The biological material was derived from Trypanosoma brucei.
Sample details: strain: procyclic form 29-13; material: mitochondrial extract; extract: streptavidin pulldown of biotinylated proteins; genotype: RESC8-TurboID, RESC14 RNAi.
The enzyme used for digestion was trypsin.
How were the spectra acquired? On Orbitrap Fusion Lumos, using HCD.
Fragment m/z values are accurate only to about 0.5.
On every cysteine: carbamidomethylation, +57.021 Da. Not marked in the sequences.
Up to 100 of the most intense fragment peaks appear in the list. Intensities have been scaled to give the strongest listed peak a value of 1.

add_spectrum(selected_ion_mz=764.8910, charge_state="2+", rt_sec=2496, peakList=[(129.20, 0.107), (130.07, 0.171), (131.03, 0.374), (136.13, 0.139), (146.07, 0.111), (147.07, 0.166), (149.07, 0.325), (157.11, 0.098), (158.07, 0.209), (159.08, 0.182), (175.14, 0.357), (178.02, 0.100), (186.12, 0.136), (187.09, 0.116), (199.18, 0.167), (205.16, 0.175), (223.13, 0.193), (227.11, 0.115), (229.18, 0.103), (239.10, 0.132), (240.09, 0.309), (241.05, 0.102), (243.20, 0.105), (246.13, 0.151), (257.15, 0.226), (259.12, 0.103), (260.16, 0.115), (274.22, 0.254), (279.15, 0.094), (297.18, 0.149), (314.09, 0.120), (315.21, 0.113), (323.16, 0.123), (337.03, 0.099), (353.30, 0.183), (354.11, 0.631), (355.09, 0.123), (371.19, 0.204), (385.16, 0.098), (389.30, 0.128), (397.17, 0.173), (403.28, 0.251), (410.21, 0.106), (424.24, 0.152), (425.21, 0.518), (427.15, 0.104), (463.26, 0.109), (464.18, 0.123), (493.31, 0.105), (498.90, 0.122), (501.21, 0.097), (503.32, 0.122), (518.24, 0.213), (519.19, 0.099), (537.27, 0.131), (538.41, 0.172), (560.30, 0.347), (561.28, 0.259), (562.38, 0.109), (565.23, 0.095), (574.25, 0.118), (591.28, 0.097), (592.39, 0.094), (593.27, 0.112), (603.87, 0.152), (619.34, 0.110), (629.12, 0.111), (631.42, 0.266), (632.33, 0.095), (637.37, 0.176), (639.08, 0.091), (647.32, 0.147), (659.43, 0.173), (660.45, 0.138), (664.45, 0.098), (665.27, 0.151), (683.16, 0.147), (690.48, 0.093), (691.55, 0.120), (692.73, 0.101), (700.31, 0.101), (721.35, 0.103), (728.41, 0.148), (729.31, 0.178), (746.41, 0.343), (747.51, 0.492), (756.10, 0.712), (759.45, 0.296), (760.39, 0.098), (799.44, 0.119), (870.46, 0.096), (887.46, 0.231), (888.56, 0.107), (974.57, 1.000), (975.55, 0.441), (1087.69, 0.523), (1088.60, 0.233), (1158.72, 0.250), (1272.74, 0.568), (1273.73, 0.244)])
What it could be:
1. QQNALSQQLDEVR - 99%
Modified residues: none
Calculated mass: 1527.7641 Da
Share of listed intensity explained: 47%
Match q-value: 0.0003
From protein: Fe2OG dioxygenase domain-containing protein (Tb11.01.2740, Q383I2)
Residues: 587-599
Organism: Trypanosoma brucei
Measured neutral mass: 1527.767 Da
Matched peaks: y8 (974.57) | precursor-H2O²⁺ (756.10) | b3-NH3 (354.11) | y11 (1272.74) | y9 (1087.69) | b4-NH3 (425.21) | y8 M+1 (975.55) | y1 (175.14) | b2-NH3 (240.09) | y6 (759.45) | y5 (631.42) | y2 (274.22) | y3 (403.28) | y10 (1158.72) | y11 M+1 (1273.73) | y9 M+1 (1088.60) | y7 (887.46) | b2 (257.15) | y4 (518.24) | b3 (371.19) | b4-H2O (424.24) | b2-H2O (239.10) | b5-H2O (537.27) | b3-NH3 M+1 (355.09) | y7 M+1 (888.56) | a2 (229.18) | y4 M+1 (519.19) | y6 M+1 (760.39) | y1-H2O (157.11) | y7-NH3 or a8 (870.46) | y5 M+1 (632.33)